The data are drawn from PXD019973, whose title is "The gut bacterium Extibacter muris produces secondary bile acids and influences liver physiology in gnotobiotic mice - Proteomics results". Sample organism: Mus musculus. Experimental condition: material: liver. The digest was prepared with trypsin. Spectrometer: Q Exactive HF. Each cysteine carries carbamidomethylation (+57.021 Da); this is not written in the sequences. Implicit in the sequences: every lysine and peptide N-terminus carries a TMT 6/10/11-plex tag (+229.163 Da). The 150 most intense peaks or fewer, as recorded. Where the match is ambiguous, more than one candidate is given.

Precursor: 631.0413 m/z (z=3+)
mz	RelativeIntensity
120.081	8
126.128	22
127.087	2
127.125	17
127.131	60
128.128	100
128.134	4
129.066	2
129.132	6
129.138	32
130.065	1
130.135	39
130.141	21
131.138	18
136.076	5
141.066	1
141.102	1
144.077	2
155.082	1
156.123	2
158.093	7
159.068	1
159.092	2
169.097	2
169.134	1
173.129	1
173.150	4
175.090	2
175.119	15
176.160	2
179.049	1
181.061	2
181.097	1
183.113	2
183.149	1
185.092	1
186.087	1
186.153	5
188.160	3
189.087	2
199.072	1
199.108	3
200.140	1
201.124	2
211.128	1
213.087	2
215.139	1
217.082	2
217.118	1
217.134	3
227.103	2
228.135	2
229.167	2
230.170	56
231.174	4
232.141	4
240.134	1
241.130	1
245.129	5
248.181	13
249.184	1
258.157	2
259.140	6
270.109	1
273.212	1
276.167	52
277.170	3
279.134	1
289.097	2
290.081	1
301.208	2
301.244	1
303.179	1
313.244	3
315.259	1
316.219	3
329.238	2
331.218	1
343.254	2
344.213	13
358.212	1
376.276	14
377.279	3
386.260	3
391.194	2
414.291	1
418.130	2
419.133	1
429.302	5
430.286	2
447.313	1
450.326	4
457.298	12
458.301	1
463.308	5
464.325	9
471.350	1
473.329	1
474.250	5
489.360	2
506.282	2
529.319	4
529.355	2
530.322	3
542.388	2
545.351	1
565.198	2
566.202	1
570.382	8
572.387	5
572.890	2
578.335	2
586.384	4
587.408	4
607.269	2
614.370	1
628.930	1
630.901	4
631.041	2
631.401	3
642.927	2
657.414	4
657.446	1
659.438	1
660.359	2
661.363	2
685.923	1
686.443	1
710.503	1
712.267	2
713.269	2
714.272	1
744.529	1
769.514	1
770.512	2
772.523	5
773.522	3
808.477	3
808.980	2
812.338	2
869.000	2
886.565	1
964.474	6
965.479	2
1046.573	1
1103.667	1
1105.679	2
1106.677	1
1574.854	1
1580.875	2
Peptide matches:
#1 NLIKPFLSEDTR (99%)
Modifications: only the fixed ones
Elemental formula: C80[13C]8H145N19[15N]2O24
Calculated monoisotopic mass: 1890.0980 Da
Precursor mass error: +2.1 ppm
Explained intensity: 70%
Bonds covered: 10 of 11
Protein: SEC14-like protein 2 (Sec14l2, Q99J08)
Protein positions: 203-214
Precursor neutral mass: 1890.102 Da
Cleavage: one end was not made by the enzyme
Annotation: y1 175.12, y2 276.17, y3 391.19, y5 607.27, y8 964.47, b1 344.21, b2 457.30, b3 570.38, b4++ 464.33, b6++ 586.38, b7++ 642.93, b8++ 686.44, b10++ 808.48, y1-NH3 158.09, y2-H2O 258.16, y2-NH3 259.14, a1 316.22, a2 429.30, a3 542.39, parent+++ 631.04, internal PFL 358.21, Imm-F 120.08, tag ion 230.17, tag reporter 126.13, tag reporter 127.13, tag reporter 127.13, tag reporter 128.13, tag reporter 128.13, tag reporter 129.13, tag reporter 129.14, tag reporter 130.14, tag reporter 130.14, tag reporter 131.14, tag ion 13C 231.17, y2 13C 277.17, b2 13C 458.30, b10++ 13C 808.98, y8 13C 965.48